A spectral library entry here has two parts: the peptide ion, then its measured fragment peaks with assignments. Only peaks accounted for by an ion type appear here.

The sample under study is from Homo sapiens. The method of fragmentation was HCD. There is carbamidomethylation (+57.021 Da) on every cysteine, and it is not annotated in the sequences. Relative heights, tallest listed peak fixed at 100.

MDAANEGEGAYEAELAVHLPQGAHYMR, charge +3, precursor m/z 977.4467
244.094(5) [int(NE)];
247.075(26) [b(2)];
318.112(46) [b(3)];
389.150(5) [b(4)];
615.211(10) [b(6)-NH3];
846.926(18) [y(15)++];
911.474(8) [y(16)++];
959.450(100) [y(8)];
992.990(12) [y(17)++];
1057.023(46) [y(19)++];
1072.530(32) [y(9)];
1121.553(12) [y(20)++];
1150.040(54) [y(21)++];
1209.579(44) [y(10)];
1214.581(10) [y(22)++];
1215.076(23) [y(22)++ iso1];
1271.584(21) [y(23)++];
1272.092(45) [y(23)++ iso1];
1379.698(10) [y(12)]
Probability: 99%

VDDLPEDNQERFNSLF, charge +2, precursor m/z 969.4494
101.071(2) [immonium Q];
120.080(13) [immonium F];
166.086(4) [y(1)];
173.128(6) [int(SL-CO)];
187.108(4) [a(2)];
199.107(3) [int(PE-CO)];
201.122(13) [int(SL)];
215.102(9) [b(2)];
227.102(6) [int(PE)];
261.159(5) [y(2)-H2O];
279.170(5) [y(2)];
330.128(100) [b(3)];
342.128(9) [int(PED)];
344.145(4) [int(DDL)];
415.216(21) [a(4)];
443.210(11) [b(4)];
584.230(2) [int(PEDNQ)];
739.339(4) [y(12)-H2O++];
739.829(8) [y(12)-NH3++];
748.340(29) [y(12)++];
748.842(29) [y(12)++ iso1];
783.411(7) [y(6)];
804.894(5) [y(13)++];
821.366(4) [b(14)-H2O++];
821.859(6) [b(14)-NH3++];
830.356(6) [b(14)++];
912.469(5) [y(7)];
960.454(3) [precursor-H2O++];
1040.516(4) [y(8)];
1154.557(9) [y(9)];
1269.576(10) [y(10)];
1311.589(5) [b(11)];
1398.633(8) [y(11)];
1458.650(2) [b(12)];
1477.664(3) [y(12)-H2O];
1478.656(8) [y(12)-NH3];
1495.676(63) [y(12)];
1572.680(5) [b(13)]
Probability: 99%

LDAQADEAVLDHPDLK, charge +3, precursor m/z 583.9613
129.102(50) [y(1)-H2O];
130.086(27) [y(1)-NH3];
147.113(39) [y(1)];
159.077(20) [int(DA-CO)];
183.076(21) [int(EA-H2O)];
187.071(30) [int(DA)];
200.103(36) [int(AQ)];
201.088(4) [int(EA)];
201.123(53) [a(2)];
213.087(6) [int(PD)];
217.082(6) [int(DE-CO)];
229.118(100) [b(2)];
245.077(19) [int(DE)];
260.197(82) [y(2)];
271.140(14) [int(AQA)];
298.103(4) [int(ADE-H2O)];
300.155(16) [b(3)];
315.129(19) [int(DAQ)];
316.112(33) [int(ADE)];
375.225(4) [y(3)];
386.166(16) [int(DAQA)];
387.153(17) [int(ADEA)];
465.171(5) [int(DHPD)];
468.764(4) [y(8)++];
472.276(64) [y(4)];
591.326(8) [y(5)-H2O];
609.336(35) [y(5)];
626.313(6) [y(11)++];
661.832(25) [y(12)++];
716.850(8) [y(13)-H2O++];
717.350(20) [y(13)-NH3++];
717.850(21) [y(13)-NH3++ iso1];
724.361(35) [y(6)];
761.379(19) [y(14)++];
818.900(10) [y(15)++];
837.447(66) [y(7)];
936.508(30) [y(8)];
1007.556(24) [y(9)];
1136.601(7) [y(10)];
1251.612(20) [y(11)];
1322.660(19) [y(12)];
1323.666(20) [y(12) iso1]
Probability: 99%

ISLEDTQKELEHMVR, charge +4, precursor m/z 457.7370
173.128(100) [a(2)];
175.119(14) [y(1)];
201.123(32) [b(2)];
215.138(12) [int(LE-CO)];
227.065(1) [int(ED-H2O)];
230.114(3) [int(TQ)];
243.134(3) [int(LE)];
245.077(3) [int(ED)];
271.646(8) [y(4)++];
274.187(4) [y(2)];
330.164(2) [int(SLE)];
336.168(3) [y(5)++];
405.226(19) [y(3)];
424.221(4) [y(10)+++];
462.564(2) [y(11)+++];
505.580(3) [y(12)+++];
505.917(4) [y(12)+++ iso1];
521.280(9) [y(8)++];
525.260(3) [y(4)-NH3];
542.286(22) [y(4)];
572.283(20) [y(14)+++];
576.799(4) [y(9)-NH3++];
585.309(4) [y(9)++];
626.831(3) [y(10)-H2O++];
635.832(16) [y(10)++];
636.333(18) [y(10)++ iso1];
671.328(14) [y(5)];
684.340(3) [y(11)-H2O++];
684.840(7) [y(11)-NH3++];
693.346(31) [y(11)++];
748.862(27) [y(12)-H2O++];
757.865(43) [y(12)++];
784.411(15) [y(6)];
895.443(2) [y(7)-H2O];
913.457(28) [y(7)];
1041.541(14) [y(8)]
Probability: 99%